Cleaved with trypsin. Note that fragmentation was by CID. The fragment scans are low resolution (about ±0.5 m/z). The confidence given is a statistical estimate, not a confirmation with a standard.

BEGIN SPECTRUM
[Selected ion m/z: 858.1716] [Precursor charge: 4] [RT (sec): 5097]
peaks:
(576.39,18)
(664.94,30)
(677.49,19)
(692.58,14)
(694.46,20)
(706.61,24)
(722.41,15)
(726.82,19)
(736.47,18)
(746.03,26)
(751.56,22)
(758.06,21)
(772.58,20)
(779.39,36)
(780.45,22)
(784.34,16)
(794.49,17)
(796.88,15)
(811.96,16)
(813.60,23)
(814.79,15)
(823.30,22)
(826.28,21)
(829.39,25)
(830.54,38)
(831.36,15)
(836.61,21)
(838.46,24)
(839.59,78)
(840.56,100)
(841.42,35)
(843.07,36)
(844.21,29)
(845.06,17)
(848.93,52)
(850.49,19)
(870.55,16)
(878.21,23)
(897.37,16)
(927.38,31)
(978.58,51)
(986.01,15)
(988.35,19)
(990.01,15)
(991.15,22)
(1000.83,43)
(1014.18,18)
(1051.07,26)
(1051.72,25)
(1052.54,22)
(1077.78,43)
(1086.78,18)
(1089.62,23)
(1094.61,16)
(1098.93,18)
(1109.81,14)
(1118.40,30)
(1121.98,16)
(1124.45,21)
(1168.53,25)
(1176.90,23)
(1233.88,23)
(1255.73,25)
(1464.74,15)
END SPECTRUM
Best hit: LIMNSDAVSYYATFDN[Deamidated]YQVGVVQANYIIEK (prob. 45%); LIMNSDAVSYYATFDNYQ[Deamidated]VGVVQANYIIEK (prob. 25%); LIMNSDAVSYYATFDNYQVGVVQANYIIEK picked at isotope +1 (prob. 5%)
Observed mass: 3428.657 Da
Interpreted peaks for the first candidate:
978.58 y8
1077.78 y9
1000.83 y17++
779.39 y6
927.38 y16++
1051.72 y18++
1176.90 b21++ or y10
1233.88 y11
780.45 y6 isotope
850.49 y7
1098.93 b19++
1094.61 b10
1464.74 b26++